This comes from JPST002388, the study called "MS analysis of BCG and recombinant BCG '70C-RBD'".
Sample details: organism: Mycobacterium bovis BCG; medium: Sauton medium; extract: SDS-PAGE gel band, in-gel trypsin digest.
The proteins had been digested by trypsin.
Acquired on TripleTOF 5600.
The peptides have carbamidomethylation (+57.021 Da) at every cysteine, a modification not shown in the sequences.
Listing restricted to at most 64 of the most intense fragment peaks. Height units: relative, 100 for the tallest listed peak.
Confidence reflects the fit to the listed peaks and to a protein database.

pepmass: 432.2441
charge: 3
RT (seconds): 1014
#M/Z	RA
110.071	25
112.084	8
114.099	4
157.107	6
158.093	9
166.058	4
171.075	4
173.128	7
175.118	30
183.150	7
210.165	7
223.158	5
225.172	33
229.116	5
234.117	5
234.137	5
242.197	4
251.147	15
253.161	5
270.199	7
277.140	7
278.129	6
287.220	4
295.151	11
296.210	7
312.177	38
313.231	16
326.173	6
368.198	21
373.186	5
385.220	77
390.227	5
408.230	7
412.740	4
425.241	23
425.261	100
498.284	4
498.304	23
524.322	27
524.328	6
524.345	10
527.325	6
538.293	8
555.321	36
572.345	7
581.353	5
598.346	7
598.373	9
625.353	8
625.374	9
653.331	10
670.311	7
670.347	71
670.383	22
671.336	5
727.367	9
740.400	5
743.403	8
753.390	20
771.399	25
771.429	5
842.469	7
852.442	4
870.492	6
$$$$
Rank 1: RIDLGDTVLHR (high)
Modifications: none
Elemental formula: C55H95N19O17
Calculated mass: 1293.7153 Da
Mass error: -3.7 ppm
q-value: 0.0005
Identified fragments: 425.261 = y(3), 385.220 = b(3), 670.347 = b(6), 312.177 = y(2), 555.321 = b(5), 175.118 = y(1), 771.399 = b(7), 110.071 = imm. H, 498.304 = b(4), 368.198 = b(3)-NH3, 753.390 = b(7)-H2O, 251.147 = int LH, 295.151 = y(2)-NH3, 653.331 = b(6)-NH3, 158.093 = y(1)-NH3, 625.374 = y(5), 112.084 = imm. R-NH3, 743.403 = a(7), 538.293 = b(5)-NH3, 408.230 = y(3)-NH3, 270.199 = b(2), 157.107 = y(1)-H2O, 524.328 = y(4), 527.325 = a(5), 253.161 = b(2)-NH3, 740.400 = y(6), 229.116 = int ID, 223.158 = int LH-CO, 852.442 = b(8)-H2O, 242.197 = a(2)